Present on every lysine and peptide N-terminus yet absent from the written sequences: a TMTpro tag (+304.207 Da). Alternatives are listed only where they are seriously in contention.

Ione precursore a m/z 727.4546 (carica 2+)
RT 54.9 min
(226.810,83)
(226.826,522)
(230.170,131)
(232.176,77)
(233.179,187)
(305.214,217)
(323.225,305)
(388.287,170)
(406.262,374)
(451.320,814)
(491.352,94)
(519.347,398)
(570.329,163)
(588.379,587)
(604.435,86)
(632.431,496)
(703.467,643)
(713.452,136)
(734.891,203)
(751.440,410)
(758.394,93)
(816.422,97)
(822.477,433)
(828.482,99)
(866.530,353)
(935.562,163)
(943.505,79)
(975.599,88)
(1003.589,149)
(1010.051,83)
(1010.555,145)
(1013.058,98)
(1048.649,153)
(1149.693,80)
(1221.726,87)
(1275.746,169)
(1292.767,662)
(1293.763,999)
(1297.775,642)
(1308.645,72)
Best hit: TLIAYHK
How sure: firm, 99%
Modified residues: only the fixed ones | Molecular formula: C56[13C]14H114N12[15N]4O16 | Matched intensity: 50% | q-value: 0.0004 | Observed mass: 1452.895 Da
Matched peaks: 451.320: y1, 588.379: y2, 751.440: y3, 822.477: y4, 935.562: y5, 1048.649: y6, 406.262: b1, 519.347: b2, 632.431: b3, 703.467: b4, 866.530: b5, 1003.589: b6, 491.352: a2, 604.435: a3, 975.599: a6, 305.214: whole tag

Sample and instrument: The protease used was trypsin. Spectrometer: Orbitrap Fusion Lumos.